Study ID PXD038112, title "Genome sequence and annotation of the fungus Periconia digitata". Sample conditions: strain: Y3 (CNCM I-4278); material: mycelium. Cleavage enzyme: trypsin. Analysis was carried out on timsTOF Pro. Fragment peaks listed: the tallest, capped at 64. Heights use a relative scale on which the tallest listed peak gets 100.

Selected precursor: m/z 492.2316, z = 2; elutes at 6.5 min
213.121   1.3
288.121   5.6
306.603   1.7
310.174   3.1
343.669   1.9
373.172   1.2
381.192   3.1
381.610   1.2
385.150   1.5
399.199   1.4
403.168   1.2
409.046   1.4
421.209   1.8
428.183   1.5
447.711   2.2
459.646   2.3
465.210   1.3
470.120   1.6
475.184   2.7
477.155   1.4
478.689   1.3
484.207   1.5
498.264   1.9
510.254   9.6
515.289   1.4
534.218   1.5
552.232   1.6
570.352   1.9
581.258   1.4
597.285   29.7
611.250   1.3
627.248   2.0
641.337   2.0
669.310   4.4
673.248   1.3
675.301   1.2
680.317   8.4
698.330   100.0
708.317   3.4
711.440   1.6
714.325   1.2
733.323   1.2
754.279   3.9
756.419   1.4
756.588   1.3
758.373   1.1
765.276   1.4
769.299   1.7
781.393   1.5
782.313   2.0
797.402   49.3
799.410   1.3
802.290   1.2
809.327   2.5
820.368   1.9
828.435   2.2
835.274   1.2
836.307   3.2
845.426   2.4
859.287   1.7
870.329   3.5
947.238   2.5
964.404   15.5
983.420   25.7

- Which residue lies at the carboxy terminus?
  Residue: lysine (K).

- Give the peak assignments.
  y2 +YK at 310.174; y4 +AE at 510.254; y5 +S at 597.285; y6 +T at 698.330; y7 +V at 797.402; y7(2+) at 399.199; y3-H2O at 421.209; y6-H2O at 680.317

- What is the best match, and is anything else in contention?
  * GEVTSAEYK | 0.99